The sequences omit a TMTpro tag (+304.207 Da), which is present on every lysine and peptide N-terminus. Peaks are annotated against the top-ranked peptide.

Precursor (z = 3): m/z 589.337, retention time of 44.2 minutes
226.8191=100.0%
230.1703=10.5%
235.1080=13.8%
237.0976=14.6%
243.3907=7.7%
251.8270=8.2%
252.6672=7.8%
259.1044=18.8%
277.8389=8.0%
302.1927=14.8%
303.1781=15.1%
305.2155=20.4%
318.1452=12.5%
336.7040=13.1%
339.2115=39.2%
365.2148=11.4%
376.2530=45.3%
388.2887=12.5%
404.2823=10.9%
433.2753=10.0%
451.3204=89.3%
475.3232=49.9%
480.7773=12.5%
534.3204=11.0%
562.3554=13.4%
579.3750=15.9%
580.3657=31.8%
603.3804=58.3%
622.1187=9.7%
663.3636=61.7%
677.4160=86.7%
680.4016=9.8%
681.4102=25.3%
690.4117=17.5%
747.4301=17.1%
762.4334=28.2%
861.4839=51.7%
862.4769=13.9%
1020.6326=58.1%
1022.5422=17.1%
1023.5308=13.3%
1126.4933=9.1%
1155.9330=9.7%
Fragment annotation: 451.3204 = y1 +K, 580.3657 = y2 +E, 677.4160 = y3 +P, 339.2115 = y3²⁺, 376.2530 = b1 +A, 475.3232 = b2 +V, 603.3804 = b3 +Q, 690.4117 = b4 +S, 747.4301 = b5 +G, 861.4839 = b6 +N, 562.3554 = y2-H2O, 259.1044 = int SGN, 305.2155 = tag ion
Top hit: AVQSGNVEPEK
Assignment confidence: 0.99
Other possibilities: -
Mods: only the fixed ones
Calculated mass: 1764.9867 Da
Explained intensity: 49%
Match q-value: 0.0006
Precursor neutral mass: 1764.989 Da
Order not shown by the fragments: V7-E8

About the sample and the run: The protease used was trypsin. Spectra were acquired on Orbitrap Fusion Lumos.